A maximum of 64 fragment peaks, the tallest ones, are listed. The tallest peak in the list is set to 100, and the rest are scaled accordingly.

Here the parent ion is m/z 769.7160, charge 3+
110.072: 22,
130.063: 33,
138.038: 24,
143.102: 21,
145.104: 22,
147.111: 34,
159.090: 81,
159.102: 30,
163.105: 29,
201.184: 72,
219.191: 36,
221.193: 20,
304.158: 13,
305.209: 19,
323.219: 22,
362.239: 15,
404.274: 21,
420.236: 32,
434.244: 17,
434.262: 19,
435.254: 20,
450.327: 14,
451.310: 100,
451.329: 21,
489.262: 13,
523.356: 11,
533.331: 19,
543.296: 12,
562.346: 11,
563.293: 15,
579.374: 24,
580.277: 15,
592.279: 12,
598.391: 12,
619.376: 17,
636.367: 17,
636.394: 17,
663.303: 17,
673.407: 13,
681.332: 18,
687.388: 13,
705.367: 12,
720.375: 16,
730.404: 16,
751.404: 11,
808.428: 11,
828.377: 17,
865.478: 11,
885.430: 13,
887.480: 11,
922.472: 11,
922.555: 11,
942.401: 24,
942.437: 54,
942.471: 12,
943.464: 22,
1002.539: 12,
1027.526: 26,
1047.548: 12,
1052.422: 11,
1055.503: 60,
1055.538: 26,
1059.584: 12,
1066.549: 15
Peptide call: (itraq8)-DC(cam)TFGGIWSGGGGN(deam)GQK(itraq8) (very likely)
Chemical formula: C85[13C]14H151N27[15N]2O32S
Monoisotopic mass: 2306.1211 Da
Error: +2.2 ppm
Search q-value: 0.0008
Protein match: Apyrase (Ahy_B06g084339, A0A444YRM9)
Protein positions: 331-347
Observed mass: 2306.126 Da
Stretches of unproven order: T3-F4, S9-G10, G13-N14
Fragment annotation: imm W 159.090, tag ion 305.209, b1 420.236, y1 451.310, y2-NH3 562.346, y2 579.374, b2 580.277, y3-NH3 619.376, y3 636.394, b3-H2O 663.303, y5 808.428, b4 828.377, y6 865.478, y7 922.472, b6 942.437, b7 1055.503, y9 1066.549

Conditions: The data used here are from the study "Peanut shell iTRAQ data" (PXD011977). The sample is from Arachis hypogaea. Experimental condition: run type: fraction series; material: shell; extract: high-pH reversed-phase peptide fraction; itraq channels: mixed treatment conditions. The protease here was trypsin. What were the spectra measured on? TripleTOF 5600.